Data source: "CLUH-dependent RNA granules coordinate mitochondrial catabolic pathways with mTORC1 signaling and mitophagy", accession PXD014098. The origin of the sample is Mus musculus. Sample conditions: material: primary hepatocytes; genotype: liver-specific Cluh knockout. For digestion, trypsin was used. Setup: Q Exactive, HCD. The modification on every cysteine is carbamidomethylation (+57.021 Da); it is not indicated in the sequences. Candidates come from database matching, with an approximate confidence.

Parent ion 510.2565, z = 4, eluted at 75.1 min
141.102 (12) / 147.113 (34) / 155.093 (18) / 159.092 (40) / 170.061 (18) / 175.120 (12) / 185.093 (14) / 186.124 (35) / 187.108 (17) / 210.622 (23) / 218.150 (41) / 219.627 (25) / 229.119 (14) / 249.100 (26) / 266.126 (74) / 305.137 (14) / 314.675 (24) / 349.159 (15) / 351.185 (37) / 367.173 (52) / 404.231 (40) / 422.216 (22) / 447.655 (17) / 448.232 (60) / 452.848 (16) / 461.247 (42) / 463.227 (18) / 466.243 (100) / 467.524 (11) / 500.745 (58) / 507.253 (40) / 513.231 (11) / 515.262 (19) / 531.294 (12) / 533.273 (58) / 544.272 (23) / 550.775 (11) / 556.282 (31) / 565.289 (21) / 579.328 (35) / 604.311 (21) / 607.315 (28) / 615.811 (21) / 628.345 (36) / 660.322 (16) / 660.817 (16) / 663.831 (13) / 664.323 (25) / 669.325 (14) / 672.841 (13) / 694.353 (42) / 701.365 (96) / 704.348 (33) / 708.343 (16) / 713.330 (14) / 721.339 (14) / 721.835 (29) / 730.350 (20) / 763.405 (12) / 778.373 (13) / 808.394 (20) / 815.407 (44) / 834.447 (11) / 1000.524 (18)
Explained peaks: 147.113 -> y1+ | 218.150 -> y2+ | 404.231 -> y3+ | 533.273 -> y4+ | 604.311 -> y5+ | 701.365 -> y6+ | 351.185 -> y6++ | 815.407 -> y7+ | 1000.524 -> y9+ | 565.289 -> y10++ | 615.811 -> y11++ | 730.350 -> y13++ | 266.126 -> b2+ | 367.173 -> b3+ | 466.243 -> b4+ | 579.328 -> b5+ | 694.353 -> b6+ | 808.394 -> b7+ | 669.325 -> b12++ | 515.262 -> y4-H2O+ | 556.282 -> y10-H2O++ | 663.831 -> y12-H2O++ | 664.323 -> y12-NH3++ | 721.339 -> y13-H2O++ | 721.835 -> y13-NH3++ | 778.373 -> y14-NH3++ | 249.100 -> b2-NH3+ | 349.159 -> b3-H2O+ | 448.232 -> b4-H2O+ | 660.322 -> b12-H2O++ | 660.817 -> b12-NH3++ | 186.124 -> GK internal | 229.119 -> LD internal | 159.092 -> Imm-W
Proposed peptide: HQTVLDNTEGKNPAEWAK
Estimated confidence: 0.99
Chemical formula: C88H136N26O30 | Calculated mass: 2036.9916 Da | Cleavages seen: 15 of 17 | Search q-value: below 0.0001 | Order not fixed by the main ion series: H1-Q2, G10-K11